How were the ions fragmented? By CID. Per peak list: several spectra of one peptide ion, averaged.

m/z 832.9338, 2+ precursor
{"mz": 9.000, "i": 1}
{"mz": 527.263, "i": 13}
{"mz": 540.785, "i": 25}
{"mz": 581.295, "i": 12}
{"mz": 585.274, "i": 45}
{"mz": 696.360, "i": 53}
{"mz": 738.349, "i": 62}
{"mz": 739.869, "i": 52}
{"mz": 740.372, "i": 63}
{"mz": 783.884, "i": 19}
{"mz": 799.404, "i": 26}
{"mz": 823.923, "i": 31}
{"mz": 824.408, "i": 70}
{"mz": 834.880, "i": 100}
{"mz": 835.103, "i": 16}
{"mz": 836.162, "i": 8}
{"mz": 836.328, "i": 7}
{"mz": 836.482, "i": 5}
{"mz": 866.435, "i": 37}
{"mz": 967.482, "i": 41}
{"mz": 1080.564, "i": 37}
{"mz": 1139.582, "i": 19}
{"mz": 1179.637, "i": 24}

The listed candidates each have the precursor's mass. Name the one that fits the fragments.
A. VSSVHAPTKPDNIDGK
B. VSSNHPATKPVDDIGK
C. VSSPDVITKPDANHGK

Candidate C: VSSPDVITKPDANHGK. In terms of matched b and y ions, the counts are 3 for A, 2 for B and 11 for C.

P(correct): 0.99
Peak identities: 540.785 y10++, 585.274 b6, 696.360 y13++, 738.349 y7, 739.869 y14++, 740.372 y14++ isotope, 799.404 b8, 823.923 precursor-H2O++, 824.408 precursor-NH3++, 866.435 y8, 967.482 y9, 1080.564 y10, 1139.582 b11, 1179.637 y11